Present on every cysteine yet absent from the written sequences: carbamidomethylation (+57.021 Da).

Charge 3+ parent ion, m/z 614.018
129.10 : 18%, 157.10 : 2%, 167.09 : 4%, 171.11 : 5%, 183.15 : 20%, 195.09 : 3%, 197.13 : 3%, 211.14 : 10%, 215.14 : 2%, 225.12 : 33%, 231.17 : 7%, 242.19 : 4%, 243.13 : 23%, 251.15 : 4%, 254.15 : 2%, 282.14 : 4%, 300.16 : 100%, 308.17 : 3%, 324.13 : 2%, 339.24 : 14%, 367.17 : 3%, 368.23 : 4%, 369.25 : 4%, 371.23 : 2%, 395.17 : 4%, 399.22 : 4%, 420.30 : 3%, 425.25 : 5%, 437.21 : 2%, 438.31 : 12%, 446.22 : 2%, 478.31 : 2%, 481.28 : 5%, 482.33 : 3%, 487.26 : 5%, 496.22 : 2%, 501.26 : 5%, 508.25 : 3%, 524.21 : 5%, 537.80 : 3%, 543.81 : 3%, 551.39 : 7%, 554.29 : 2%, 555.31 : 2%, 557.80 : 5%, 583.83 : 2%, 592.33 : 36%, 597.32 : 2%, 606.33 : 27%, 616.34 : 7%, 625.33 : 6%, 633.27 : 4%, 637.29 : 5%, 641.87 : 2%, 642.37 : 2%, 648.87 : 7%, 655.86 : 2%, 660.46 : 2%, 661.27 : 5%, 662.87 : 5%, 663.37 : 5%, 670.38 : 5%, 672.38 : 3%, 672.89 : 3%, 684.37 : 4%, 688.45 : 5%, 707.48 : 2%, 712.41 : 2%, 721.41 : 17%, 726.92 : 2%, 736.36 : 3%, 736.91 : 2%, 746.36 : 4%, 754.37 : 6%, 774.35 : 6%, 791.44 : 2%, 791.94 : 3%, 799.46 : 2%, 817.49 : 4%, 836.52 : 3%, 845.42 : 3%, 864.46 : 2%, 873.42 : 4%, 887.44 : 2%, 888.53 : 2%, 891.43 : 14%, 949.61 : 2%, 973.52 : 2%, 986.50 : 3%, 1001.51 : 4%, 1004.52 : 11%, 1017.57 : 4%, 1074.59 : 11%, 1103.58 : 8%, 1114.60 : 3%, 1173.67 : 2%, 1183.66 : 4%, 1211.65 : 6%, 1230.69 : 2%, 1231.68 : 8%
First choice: [+42.0106]-SIGVPIKVLHEAEGHIV
Certainty: secure
Modified residues: acetylation on the N-terminus
Formula: C84H138N22O24
Monoisotopic mass: 1839.0254 Da
Matched intensity: 64%
Species: Homo sapiens
Observed mass: 1839.032 Da
Ion assignments: 129.10 [GV-CO internal], 157.10 [GV internal], 167.09 [GH-CO internal], 171.11 [IG internal], 183.15 [PI-CO internal], 195.09 [GH internal], 197.13 [VP internal], 211.14 [PI internal], 215.14 [a2], 225.12 [b2-H2O], 231.17 [y2], 242.19 [IK internal], 243.13 [b2], 251.15 [LH internal], 254.15 [GVP internal], 282.14 [b3-H2O], 300.16 [b3], 308.17 [GHI internal], 324.13 [EGH internal], 339.24 [PIK internal], 368.23 [y3], 371.23 [a4], 395.17 [AEGH internal], 399.22 [b4], 425.25 [y4], 437.21 [y8-H2O++], 438.31 [VPIK internal], 446.22 [y8++], 478.31 [KVLH internal], 551.39 [PIKVL internal], 554.29 [y5], 616.34 [y11++], 625.33 [y6], 672.89 [y12++], 688.45 [PIKVLH internal], 712.41 [y13-H2O++], 721.41 [y13++], 736.36 [y7-H2O], 736.91 [b14++], 754.37 [y7], 799.46 [y15++], 836.52 [b8], 873.42 [y8-H2O], 891.43 [y8], 949.61 [b9], 986.50 [y9-H2O], 1004.52 [y9], 1103.58 [y10], 1231.68 [y11]

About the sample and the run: The sample was sourced from Homo sapiens. Experimental condition: clinical group: histologically normal; time: adult; material: natural killer cells; extract: basic reversed-phase peptide fractionation; method: basic reversed-phase fractionation, LTQ Orbitrap Elite; fraction: 15. Peptides were fragmented with HCD.